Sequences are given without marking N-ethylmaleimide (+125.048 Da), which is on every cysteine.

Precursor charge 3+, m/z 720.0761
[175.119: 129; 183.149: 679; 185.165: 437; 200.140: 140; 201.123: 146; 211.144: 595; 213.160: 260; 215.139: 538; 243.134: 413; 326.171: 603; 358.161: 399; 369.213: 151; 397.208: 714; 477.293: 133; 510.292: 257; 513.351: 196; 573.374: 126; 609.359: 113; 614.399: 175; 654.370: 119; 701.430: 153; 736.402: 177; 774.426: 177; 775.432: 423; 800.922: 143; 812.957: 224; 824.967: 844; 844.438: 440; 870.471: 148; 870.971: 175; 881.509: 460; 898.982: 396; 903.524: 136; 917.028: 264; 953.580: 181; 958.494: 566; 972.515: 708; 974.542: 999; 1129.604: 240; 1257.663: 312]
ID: (+26.02)-IADAIVLEYLQSKDKNLAK, probability 35%; else none of these, probability 65%
Fragment ions: 183.149 (a(2)), 185.165 (int(IV-CO)), 200.140 (y(2)-H2O), 201.123 (y(2)-NH3), 211.144 (b(2)), 213.160 (int(IV)), 215.139 (int(LE-CO)), 243.134 (int(LE)), 326.171 (b(3)), 369.213 (a(4)), 397.208 (b(4)), 510.292 (b(5)), 573.374 (y(5)), 609.359 (b(6)), 654.370 (y(11)++), 775.432 (y(13)++), 824.967 (y(14)++), 881.509 (y(15)++), 903.524 (y(8)), 917.028 (y(16)++), 974.542 (y(17)++)

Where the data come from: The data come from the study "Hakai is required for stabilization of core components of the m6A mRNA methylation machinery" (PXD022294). The sample analysed here came from Drosophila melanogaster. Experimental condition: strain: S2R+; material: cells; genotype: control knockdown (lacZ dsRNA). The peptides come from proteins digested with trypsin. Spectra were recorded on Q Exactive Plus using HCD fragmentation.